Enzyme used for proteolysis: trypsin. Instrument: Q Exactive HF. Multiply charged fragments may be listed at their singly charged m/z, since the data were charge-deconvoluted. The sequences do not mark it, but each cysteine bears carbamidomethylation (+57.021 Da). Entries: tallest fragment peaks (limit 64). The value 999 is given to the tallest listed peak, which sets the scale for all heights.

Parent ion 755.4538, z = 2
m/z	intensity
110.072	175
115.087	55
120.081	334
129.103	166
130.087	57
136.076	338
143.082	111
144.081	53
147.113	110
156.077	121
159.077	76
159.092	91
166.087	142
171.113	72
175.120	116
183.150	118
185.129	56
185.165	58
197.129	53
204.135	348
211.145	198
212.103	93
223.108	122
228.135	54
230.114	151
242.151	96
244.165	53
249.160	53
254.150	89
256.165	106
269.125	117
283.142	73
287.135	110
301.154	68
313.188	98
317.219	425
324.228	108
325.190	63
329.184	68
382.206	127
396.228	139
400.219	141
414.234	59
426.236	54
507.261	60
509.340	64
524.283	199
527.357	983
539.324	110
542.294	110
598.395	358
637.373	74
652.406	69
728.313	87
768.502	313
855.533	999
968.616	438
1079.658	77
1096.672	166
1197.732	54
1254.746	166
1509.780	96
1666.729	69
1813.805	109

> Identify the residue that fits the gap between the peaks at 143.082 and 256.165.
Gap: 113.083 | Match: leucine or isoleucine (L/I) | Residue mass: 113.084

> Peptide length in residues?
It contains 16 residues.

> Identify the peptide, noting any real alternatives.
AALGTQISGLAPILGK
Confidence: 99%

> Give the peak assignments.
a2+ = 115.087, y1-H2O+ = 129.103, y1-NH3+ = 130.087, b2+ = 143.082, y1+ = 147.113, internal-GT = 159.077, internal-LG = 171.113, internal-PI-CO = 183.150, internal-AL = 185.129, y2+ = 204.135, internal-PI = 211.145, internal-TQ-H2O = 212.103, internal-TQ = 230.114, internal-QI = 242.151, b3+ = 256.165, internal-GTQ-H2O = 269.125, internal-GTQ = 287.135, b4+ = 313.188, y3+ = 317.219, internal-PIL = 324.228, internal-QIS = 329.184, b5-H2O+ = 396.228, internal-LGTQ = 400.219, b5+ = 414.234, b6-H2O+ = 524.283, y5+ = 527.357, b6+ = 542.294, y6+ = 598.395, b7-H2O+ = 637.373, y8+ = 768.502, y9+ = 855.533, y10+ = 968.616, y11-NH3+ = 1079.658, y11+ = 1096.672, y12+ = 1197.732, y13+ = 1254.746

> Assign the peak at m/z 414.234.
m/z 414.234 is due to b5+, that is, the first 5 residues (AALGT), charge 1+.

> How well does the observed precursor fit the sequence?
From the calculated m/z, 755.4536, an error of +0.3 ppm follows.

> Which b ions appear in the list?
b2, b3, b4, b5 and b6.